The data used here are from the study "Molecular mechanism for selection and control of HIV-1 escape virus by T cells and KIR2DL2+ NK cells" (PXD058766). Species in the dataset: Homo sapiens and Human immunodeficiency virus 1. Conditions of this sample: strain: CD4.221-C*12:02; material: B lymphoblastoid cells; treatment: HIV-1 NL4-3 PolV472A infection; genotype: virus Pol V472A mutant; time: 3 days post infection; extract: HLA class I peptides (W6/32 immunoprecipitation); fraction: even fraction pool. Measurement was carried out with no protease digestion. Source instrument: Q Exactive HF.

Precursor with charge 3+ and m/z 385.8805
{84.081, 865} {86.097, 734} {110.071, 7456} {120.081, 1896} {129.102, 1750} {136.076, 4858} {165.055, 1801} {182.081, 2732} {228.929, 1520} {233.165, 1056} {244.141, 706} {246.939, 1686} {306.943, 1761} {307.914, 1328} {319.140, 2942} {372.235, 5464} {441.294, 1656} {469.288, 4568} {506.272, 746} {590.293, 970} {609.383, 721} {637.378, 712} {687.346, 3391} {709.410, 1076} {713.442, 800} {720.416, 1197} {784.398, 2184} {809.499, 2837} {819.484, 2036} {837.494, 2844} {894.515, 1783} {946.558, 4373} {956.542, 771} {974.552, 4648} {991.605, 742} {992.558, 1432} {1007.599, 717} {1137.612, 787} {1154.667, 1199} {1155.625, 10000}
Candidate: RSKPPATVHY (very strong, 99%)
Mods: none
Precursor mass error: +0.0 ppm
Intensity explained: 76%
Bonds covered: 7 of 9
Protein match: Intraflagellar transport protein 46 homolog (IFT46, Q9NQC8)
Species: Homo sapiens
Order not shown by the fragments: R1-S2, T7-V8
Labelled peaks: 1155.625: precursor, 110.071: immonium H, 372.235: b3, 136.076: immonium Y, 974.552: b9, 469.288: b4, 946.558: a9, 687.346: y6, 319.140: y2, 837.494: b8, 809.499: a8, 182.081: y1, 784.398: y7, 819.484: b8-H2O, 441.294: a4, 720.416: b7-H2O, 590.293: y5, 84.081: immonium K-NH3, 956.542: b9-H2O, 506.272: internal PATVH, 609.383: a6, 637.378: b6, 244.141: b2